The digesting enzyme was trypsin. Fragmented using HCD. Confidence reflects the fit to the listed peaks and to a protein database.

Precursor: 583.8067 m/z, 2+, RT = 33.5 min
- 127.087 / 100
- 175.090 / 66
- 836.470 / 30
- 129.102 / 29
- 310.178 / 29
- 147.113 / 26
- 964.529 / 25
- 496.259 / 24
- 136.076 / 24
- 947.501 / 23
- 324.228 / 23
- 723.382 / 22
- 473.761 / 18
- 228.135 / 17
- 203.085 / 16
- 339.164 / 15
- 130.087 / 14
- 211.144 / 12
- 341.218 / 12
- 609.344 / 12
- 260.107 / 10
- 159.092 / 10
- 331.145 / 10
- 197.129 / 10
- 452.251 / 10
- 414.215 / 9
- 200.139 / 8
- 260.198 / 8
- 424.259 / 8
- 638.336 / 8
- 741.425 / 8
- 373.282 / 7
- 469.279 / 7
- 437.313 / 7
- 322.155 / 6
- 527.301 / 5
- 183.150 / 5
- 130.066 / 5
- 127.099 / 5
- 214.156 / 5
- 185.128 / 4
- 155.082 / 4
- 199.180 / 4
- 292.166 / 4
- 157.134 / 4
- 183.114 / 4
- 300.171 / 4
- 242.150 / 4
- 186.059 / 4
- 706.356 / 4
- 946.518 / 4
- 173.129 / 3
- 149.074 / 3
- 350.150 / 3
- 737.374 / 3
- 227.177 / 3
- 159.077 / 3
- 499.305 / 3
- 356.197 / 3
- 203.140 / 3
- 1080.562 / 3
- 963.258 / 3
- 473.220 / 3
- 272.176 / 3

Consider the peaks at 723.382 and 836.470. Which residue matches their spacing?
The residue matching the gap of 113.088 is leucine or isoleucine (L/I), residue mass 113.084.

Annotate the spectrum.
y1 147.113
y2 310.178
y3 496.259
y4 609.344
y5 723.382
y6 836.470
y7 964.529
b2 203.085
b3 331.145
y1-H2O 129.102
y1-NH3 130.087
y2-H2O 292.166
y5-NH3 706.356
y7-NH3 947.501
a2 175.090
int(LN-CO) 200.139
int(QL-CO) 214.156
int(LN) 228.135
int(QL) 242.150
int(MQ) 260.107
int(LW-CO) 272.176
int(LW) 300.171
int(WY-CO) 322.155
int(LNL) 341.218
int(WY) 350.150
int(QLN) 356.197
int(NLW) 414.215
int(QLNL) 469.279
int(LNLW) 527.301
Y immonium 136.076
W immonium 159.092

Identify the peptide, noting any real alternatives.
* AMQLNLWYK (almost certain)